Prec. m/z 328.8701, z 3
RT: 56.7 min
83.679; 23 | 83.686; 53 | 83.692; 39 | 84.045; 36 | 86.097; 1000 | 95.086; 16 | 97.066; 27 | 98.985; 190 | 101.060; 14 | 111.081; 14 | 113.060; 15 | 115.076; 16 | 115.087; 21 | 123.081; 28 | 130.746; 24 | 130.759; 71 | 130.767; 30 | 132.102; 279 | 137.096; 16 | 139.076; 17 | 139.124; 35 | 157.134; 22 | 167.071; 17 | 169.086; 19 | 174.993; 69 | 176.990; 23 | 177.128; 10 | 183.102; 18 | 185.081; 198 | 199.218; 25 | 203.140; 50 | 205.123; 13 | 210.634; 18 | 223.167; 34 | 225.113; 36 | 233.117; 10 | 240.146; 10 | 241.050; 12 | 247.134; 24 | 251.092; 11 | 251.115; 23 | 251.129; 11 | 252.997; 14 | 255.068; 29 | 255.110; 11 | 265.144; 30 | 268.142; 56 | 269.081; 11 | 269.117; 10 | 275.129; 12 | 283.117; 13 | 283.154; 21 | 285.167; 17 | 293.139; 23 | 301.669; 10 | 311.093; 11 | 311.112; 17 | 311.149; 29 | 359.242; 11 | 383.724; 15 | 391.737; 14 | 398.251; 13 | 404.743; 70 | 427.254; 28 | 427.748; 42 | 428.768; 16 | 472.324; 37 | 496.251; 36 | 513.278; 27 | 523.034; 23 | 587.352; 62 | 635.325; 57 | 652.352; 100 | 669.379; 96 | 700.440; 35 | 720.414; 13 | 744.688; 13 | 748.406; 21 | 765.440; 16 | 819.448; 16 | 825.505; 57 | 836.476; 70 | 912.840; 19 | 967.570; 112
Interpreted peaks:
y1	132.102
y2	203.140
y4	472.324
y5	587.352
y6	700.440
y7^2	428.768
b2	285.167
b3	398.251
b4	513.278
b5	669.379
b6^2	391.737
b7^2	427.254
b2-NH3	268.142
b4-NH3	496.251
b5-NH3	652.352
b6-NH3	765.440
b7-NH3	836.476
immonium Q-NH3	84.045
immonium L/I	86.097
Possible peptides:
  QRIDRLAL 99%
Mods: none | Molecular formula: C42H77N15O12 | Calculated monoisotopic mass: 983.5876 Da | Bond coverage: 7 of 7 | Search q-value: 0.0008

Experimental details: Species of origin: Homo sapiens. Sample conditions: material: leukemic blasts; clinical group: acute myeloid leukemia; extract: MHC class I peptides. No protease step here; the peptides were measured undigested. What were the spectra measured on? Q Exactive HF.